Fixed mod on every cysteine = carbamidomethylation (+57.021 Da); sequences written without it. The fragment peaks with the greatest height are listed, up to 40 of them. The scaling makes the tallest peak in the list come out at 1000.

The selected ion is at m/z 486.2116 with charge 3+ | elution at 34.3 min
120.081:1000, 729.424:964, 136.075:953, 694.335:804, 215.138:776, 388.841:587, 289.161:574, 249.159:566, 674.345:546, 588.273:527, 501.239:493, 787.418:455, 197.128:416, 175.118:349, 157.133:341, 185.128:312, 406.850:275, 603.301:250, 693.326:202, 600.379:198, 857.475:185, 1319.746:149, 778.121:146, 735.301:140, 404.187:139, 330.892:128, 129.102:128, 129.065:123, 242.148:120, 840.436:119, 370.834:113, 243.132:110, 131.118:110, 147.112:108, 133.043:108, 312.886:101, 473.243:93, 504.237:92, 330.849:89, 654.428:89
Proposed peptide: EIFTCAM(+15.99)SPDNR
ID confidence: 99%
Calculated monoisotopic mass: 1455.6123 Da | Error: +0.5 ppm | Explained intensity: 33% | Order not fixed by the main ion series: E1-I2, F3-A6
Ion assignments:
imm(F): 120.081
imm(C(cam)): 133.043
y1: 175.118
a2: 215.138
b2: 243.132
y2: 289.161
y3: 404.187
b4-H2O: 473.243
y4: 501.239
y5: 588.273
y6: 735.301

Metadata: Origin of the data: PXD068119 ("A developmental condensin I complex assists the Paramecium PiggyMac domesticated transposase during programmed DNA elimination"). The sample was taken from Paramecium tetraurelia. The sample was digested using trypsin. Data were collected on timsTOF Pro 2.